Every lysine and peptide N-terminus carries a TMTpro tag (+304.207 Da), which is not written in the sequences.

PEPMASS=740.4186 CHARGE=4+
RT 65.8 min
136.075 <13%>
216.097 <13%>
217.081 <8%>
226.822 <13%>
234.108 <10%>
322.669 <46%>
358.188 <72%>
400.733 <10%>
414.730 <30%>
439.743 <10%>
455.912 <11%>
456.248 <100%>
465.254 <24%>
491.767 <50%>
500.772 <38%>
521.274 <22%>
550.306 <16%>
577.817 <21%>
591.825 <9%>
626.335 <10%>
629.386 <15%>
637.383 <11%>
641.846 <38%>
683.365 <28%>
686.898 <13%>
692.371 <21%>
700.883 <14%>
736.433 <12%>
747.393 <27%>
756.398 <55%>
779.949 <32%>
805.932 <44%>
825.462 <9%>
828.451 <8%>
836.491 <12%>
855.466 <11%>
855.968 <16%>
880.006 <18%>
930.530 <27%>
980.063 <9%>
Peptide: SHDALTAVTSLSVDKTSGEK
Estimated confidence: 0.99
Mods: only the fixed ones; Monoisotopic mass: 2957.6491 Da; Mass error: -1.3 ppm; Share of listed intensity explained: 60%; Cleavages seen: 14 of 19; Order not shown by the fragments: S1-D3, T16-S17, G18-K20
Marked peaks:
136.075 <13%> = unassigned
216.097 <13%> = unassigned
217.081 <8%> = unassigned
226.822 <13%> = unassigned
234.108 <10%> = unassigned
322.669 <46%> = b3²⁺
358.188 <72%> = b4²⁺
400.733 <10%> = unassigned
414.730 <30%> = b5²⁺
439.743 <10%> = unassigned
455.912 <11%> = unassigned
456.248 <100%> = b6-H2O²⁺
465.254 <24%> = b6²⁺
491.767 <50%> = b7-H2O²⁺
500.772 <38%> = b7²⁺
521.274 <22%> = unassigned
550.306 <16%> = b8²⁺
577.817 <21%> = unassigned
591.825 <9%> = b9-H2O²⁺
626.335 <10%> = unassigned
629.386 <15%> = y6²⁺
637.383 <11%> = y3
641.846 <38%> = unassigned
683.365 <28%> = unassigned
686.898 <13%> = y7²⁺
692.371 <21%> = unassigned
700.883 <14%> = b11²⁺
736.433 <12%> = y8²⁺
747.393 <27%> = unassigned
756.398 <55%> = unassigned
779.949 <32%> = y9²⁺
805.932 <44%> = unassigned
825.462 <9%> = y5
828.451 <8%> = b5
836.491 <12%> = y10²⁺
855.466 <11%> = unassigned
855.968 <16%> = unassigned
880.006 <18%> = y11²⁺
930.530 <27%> = y12²⁺
980.063 <9%> = y13²⁺

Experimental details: The digesting enzyme was trypsin. Instrument used: Orbitrap Fusion Lumos.